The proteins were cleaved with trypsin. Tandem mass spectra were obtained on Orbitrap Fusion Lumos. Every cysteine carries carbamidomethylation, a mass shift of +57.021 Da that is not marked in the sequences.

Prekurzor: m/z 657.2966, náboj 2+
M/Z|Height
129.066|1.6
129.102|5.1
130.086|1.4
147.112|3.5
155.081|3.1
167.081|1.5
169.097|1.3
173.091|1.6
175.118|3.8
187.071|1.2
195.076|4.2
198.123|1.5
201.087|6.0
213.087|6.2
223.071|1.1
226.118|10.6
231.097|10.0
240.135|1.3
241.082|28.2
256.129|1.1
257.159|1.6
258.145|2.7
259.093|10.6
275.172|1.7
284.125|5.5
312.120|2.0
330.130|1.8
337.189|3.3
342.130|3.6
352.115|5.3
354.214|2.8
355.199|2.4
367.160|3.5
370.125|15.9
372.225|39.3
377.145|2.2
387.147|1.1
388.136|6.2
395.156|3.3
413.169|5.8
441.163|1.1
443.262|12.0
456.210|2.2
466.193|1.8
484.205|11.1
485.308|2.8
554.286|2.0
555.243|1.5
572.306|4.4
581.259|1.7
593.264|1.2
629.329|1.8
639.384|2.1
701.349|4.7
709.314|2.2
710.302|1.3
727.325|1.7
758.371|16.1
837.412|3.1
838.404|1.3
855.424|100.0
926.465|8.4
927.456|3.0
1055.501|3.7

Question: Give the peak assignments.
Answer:
y1-H2O+: 129.102
y1-NH3+: 130.086
y1+: 147.112
b2+: 187.071
y2-H2O+: 257.159
y2-NH3+: 258.145
y2+: 275.172
int EEA-H2O: 312.120
int EEA: 330.130
y3-H2O+: 354.214
y3-NH3+: 355.199
int EEE-H2O: 370.125
y3+: 372.225
b4+: 387.147
int EEE: 388.136
y4+: 443.262
a5+: 456.210
b5-H2O+: 466.193
b5+: 484.205
y5+: 572.306
y6+: 701.349

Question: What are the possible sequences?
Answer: EGEAPEEEAPQK 99%

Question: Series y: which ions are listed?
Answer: y1, y2, y3, y4, y5 and y6.

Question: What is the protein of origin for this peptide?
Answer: Uncharacterized protein (g.23426, A0A1B6EKV8, Cuerna arida), residues 180 to 191.

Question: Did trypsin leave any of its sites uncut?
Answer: It has none.

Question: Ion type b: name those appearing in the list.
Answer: b2, b4 and b5.